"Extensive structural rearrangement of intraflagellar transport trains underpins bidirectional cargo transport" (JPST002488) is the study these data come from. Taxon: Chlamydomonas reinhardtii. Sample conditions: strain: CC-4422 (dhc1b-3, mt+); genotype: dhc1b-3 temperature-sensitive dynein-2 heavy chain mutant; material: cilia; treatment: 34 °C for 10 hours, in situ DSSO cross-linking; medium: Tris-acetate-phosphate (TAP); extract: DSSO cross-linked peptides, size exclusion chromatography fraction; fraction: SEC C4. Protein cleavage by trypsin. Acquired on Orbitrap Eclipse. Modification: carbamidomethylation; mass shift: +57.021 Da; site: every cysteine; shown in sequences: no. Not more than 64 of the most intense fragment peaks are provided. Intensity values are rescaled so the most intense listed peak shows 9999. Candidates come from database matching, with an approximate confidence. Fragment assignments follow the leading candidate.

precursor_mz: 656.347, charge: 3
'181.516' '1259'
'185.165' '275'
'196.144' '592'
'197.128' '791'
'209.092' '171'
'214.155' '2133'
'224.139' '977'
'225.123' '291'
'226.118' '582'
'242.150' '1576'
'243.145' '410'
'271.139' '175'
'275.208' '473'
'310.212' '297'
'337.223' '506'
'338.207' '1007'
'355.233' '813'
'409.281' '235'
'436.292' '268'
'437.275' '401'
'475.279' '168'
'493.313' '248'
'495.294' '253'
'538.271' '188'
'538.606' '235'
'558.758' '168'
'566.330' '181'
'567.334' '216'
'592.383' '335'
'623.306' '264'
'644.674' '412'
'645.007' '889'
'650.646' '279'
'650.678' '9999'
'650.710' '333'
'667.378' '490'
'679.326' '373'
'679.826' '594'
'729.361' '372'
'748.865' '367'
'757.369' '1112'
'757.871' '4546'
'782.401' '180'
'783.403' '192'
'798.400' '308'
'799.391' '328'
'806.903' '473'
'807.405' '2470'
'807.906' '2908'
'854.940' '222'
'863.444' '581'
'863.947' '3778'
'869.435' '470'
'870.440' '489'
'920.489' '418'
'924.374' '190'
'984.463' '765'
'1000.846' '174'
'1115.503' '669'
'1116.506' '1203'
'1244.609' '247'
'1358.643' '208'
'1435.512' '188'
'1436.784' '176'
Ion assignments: 214.155 = a2, 224.139 = b2-H2O, 225.123 = b2-NH3, 242.150 = b2, 243.145 = internal-NK, 271.139 = internal-GVN, 275.208 = y2, 337.223 = b3-H2O, 338.207 = b3-NH3, 355.233 = b3, 436.292 = b4-H2O, 437.275 = b4-NH3, 493.313 = b5-H2O, 495.294 = y4, 538.271 = y15³⁺, 538.606 = y15³⁺ iso1, 566.330 = y5, 592.383 = b6-H2O, 650.678 = parent-NH3³⁺, 667.378 = y6, 679.326 = y12²⁺, 679.826 = y12²⁺ iso1, 757.369 = y14²⁺, 782.401 = y7, 806.903 = y15²⁺, 863.444 = y16²⁺, 869.435 = y8, 870.440 = y8 iso1, 984.463 = y9, 1115.503 = y10
Putative peptide: QLIVGVNKMDSDTAGYKK (confidence 0.99)
Modifications: none
Matched intensity: 51%
Cleavages seen: 12 of 17
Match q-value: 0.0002